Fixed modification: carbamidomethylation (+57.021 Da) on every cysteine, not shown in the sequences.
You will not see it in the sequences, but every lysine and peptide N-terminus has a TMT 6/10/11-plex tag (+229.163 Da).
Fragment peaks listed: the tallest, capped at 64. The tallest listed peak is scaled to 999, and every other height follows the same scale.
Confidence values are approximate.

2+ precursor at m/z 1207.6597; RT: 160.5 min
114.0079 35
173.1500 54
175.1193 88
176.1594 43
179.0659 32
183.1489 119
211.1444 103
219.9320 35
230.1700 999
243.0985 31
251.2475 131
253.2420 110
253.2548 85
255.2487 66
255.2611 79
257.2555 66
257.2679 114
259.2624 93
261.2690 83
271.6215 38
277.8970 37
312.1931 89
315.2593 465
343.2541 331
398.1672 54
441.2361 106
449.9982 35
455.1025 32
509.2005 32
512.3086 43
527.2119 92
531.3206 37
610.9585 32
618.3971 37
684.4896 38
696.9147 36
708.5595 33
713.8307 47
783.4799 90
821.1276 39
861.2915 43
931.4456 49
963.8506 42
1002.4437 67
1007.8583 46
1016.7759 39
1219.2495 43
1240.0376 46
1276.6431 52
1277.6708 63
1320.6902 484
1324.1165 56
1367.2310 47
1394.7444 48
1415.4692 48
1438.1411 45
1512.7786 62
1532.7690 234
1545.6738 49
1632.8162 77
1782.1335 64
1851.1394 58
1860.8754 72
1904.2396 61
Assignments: y1 at 175.1193, intact tag at 230.1700, int(PLT) at 312.1931, a1 at 315.2593, b1 at 343.2541, int(PDGQ) at 398.1672, int(PLTE) at 441.2361, int(PDGQE) at 527.2119, y5 at 531.3206, b5 at 783.4799, y12 at 1320.6902, y14 at 1532.7690
Best match: IPLTEVPDGQEVQTFTVGVR
Confidence in the match: 90%
Chemical formula: C105[13C]4H177N26[15N]O34 | Theoretical neutral mass: 2413.3056 Da | Intensity explained: 51% | Backbone bonds with an ion: 6 of 19 | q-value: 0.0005 | Source protein: Protocadherin Fat 4 (MGAL_10B040811, A0A8B6CNR6) | Protein positions: 2445-2464 | Protein's organism: Mytilus galloprovincialis | Precursor neutral mass: 2413.305 Da | Residues whose order the peaks leave open: P2-E5, P7-D8, G9-F15, T16-V19

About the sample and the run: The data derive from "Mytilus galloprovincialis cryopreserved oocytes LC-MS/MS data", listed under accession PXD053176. Material from Mytilus galloprovincialis was analysed. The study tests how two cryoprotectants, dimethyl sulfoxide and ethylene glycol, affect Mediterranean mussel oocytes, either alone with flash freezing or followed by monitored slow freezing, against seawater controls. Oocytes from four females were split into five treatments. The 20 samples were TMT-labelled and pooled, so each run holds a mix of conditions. Recorded for this sample: material: oocytes; multiplexed conditions: seawater control, DMSO 1.5 M, ethylene glycol 1.5 M, each cryoprotectant with flash freezing or monitored slow freezing; fraction: 4. Digestion of the proteins employed trypsin. Instrument: LTQ Orbitrap Elite.